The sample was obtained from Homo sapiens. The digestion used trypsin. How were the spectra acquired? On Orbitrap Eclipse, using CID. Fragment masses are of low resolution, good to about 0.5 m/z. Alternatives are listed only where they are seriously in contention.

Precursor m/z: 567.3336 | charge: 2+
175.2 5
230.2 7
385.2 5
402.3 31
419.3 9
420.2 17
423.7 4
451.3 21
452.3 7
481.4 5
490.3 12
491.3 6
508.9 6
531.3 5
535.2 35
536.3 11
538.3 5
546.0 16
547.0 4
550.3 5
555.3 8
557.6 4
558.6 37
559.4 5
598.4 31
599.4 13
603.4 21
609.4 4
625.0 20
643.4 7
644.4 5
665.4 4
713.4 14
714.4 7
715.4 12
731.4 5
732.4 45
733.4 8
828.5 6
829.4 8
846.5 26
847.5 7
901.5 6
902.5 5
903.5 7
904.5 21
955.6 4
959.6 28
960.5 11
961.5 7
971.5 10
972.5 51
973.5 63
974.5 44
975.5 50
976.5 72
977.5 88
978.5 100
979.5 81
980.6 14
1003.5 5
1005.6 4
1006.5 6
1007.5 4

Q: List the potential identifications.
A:
1) [+304.2071]-NALENIR 0.90
2) [+304.2071]-NALENLR 0.05
Mass alone cannot separate the I and L versions.

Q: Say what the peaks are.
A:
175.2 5 y1
230.2 7 n/a
385.2 5 y3-NH3
402.3 31 y3
419.3 9 b1
420.2 17 n/a
423.7 4 n/a
451.3 21 n/a
452.3 7 n/a
481.4 5 n/a
490.3 12 b2
491.3 6 n/a
508.9 6 n/a
531.3 5 y4
535.2 35 n/a
536.3 11 n/a
538.3 5 n/a
546.0 16 n/a
547.0 4 n/a
550.3 5 n/a
555.3 8 n/a
557.6 4 n/a
558.6 37 p-H2O^2
559.4 5 n/a
598.4 31 n/a
599.4 13 n/a
603.4 21 b3
609.4 4 n/a
625.0 20 n/a
643.4 7 n/a
644.4 5 n/a
665.4 4 n/a
713.4 14 n/a
714.4 7 n/a
715.4 12 y6
731.4 5 n/a
732.4 45 b4
733.4 8 b4 iso1
828.5 6 b5-H2O
829.4 8 b5-NH3
846.5 26 b5
847.5 7 b5 iso1
901.5 6 n/a
902.5 5 n/a
903.5 7 n/a
904.5 21 n/a
955.6 4 n/a
959.6 28 b6
960.5 11 b6 iso1
961.5 7 n/a
971.5 10 n/a
972.5 51 n/a
973.5 63 n/a
974.5 44 n/a
975.5 50 n/a
976.5 72 n/a
977.5 88 n/a
978.5 100 n/a
979.5 81 n/a
980.6 14 n/a
1003.5 5 n/a
1005.6 4 n/a
1006.5 6 n/a
1007.5 4 n/a

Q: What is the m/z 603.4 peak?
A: The peak at m/z 603.4 is assigned to b3, which represents the first 3 residues (NAL), charge 1+.

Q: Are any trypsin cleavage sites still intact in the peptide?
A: The peptide contains none.

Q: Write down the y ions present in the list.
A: y1, y3, y4 and y6.

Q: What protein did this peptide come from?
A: Lambda-crystallin homolog (CRYL1, Q9Y2S2), residues 44 to 50; the same sequence is also encoded elsewhere (other genes: 1).